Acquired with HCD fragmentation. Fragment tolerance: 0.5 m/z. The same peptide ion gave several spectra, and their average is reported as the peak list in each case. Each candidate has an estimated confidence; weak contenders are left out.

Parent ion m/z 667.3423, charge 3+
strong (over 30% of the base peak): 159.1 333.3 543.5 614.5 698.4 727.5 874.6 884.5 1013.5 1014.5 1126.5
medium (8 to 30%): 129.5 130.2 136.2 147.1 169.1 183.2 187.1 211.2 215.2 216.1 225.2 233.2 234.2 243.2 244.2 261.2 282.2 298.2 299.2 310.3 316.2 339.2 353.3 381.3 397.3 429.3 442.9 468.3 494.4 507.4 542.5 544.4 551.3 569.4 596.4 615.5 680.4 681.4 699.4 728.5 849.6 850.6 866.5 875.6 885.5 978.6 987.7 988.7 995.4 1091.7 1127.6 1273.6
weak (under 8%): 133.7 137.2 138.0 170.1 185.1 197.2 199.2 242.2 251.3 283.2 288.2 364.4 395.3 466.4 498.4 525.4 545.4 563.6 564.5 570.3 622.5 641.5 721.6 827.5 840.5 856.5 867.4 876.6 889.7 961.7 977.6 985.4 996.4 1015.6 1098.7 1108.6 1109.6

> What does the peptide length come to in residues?
Length: 17 residues.

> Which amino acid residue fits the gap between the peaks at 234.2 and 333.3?
The residue matching the gap of 99.1 is valine (V), residue mass 99.1.

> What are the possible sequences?
SHNETEWELFLAPLVSK [99%]

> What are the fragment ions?
130.2 -> y1-NH3; 147.1 -> y1; 159.1 -> imm. W; 197.2 -> a2; 225.2 -> b2; 234.2 -> y2; 333.3 -> y3; 339.2 -> b3; 364.4 -> y7++; 442.9 -> b7++; 468.3 -> b4; 494.4 -> y9++; 498.4 -> b8-H2O++; 507.4 -> b8++; 525.4 -> y5-H2O; 543.5 -> y5; 544.4 -> y5 isotope; 551.3 -> b5-H2O; 569.4 -> b5; 570.3 -> b5 isotope; 596.4 -> y6-H2O; 614.5 -> y6; 615.5 -> y6 isotope; 680.4 -> b6-H2O; 698.4 -> b6; 699.4 -> b6 isotope; 727.5 -> y7; 728.5 -> y7 isotope; 866.5 -> b7-H2O; 874.6 -> y8; 875.6 -> y8 isotope; 884.5 -> b7; 885.5 -> b7 isotope; 987.7 -> y9; 988.7 -> y9 isotope; 995.4 -> b8-H2O; 1013.5 -> b8; 1014.5 -> b8 isotope; 1108.6 -> b9-H2O; 1109.6 -> b9-NH3; 1126.5 -> b9; 1127.6 -> b9 isotope; 1273.6 -> b10

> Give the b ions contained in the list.
b2, b3, b4, b5, b6, b7, b8, b9 and b10.

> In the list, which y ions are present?
y1, y2, y3, y5, y6, y7, y8 and y9.

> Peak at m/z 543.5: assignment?
The ion y5 gives the peak at m/z 543.5; it corresponds to the last 5 residues (PLVSK), charge 1+.